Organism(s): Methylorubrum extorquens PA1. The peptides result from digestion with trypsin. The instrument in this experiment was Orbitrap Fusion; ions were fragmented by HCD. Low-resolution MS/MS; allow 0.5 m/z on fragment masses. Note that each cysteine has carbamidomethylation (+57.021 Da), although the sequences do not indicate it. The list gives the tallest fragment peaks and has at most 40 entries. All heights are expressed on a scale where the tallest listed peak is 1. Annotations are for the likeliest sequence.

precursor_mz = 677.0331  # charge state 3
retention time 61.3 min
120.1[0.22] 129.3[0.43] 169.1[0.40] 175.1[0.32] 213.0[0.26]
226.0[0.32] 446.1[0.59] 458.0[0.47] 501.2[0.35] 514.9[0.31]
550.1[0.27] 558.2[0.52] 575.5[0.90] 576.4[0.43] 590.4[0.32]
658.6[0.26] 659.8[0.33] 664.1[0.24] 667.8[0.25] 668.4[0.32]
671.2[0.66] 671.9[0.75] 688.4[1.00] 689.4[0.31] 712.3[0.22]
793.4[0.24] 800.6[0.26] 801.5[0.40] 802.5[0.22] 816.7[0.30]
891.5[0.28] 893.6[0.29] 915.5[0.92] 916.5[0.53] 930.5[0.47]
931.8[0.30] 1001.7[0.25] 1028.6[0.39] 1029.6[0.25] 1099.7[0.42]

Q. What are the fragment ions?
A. 175.1 -> y1 +R, 446.1 -> y4 +ASI, 575.5 -> y5 +E, 688.4 -> y6 +I, 816.7 -> y7 +K, 930.5 -> y8 +N, 1001.7 -> y9 +A, 501.2 -> y9²⁺, 558.2 -> y10²⁺ +I, 664.1 -> y12²⁺ +PD, 800.6 -> b7, 915.5 -> b8 +D, 1028.6 -> b9 +I, 514.9 -> b9²⁺, 1099.7 -> b10 +A, 712.3 -> y13-H2O²⁺ or y13-NH3²⁺, 120.1 -> imm(F), 576.4 -> y5 13C, 689.4 -> y6 13C, 916.5 -> b8 13C, 1029.6 -> b9 13C

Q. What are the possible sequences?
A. GFLRDNPDIANKIEASIR
ID confidence: firm, 99%
Alternative assignments: n/a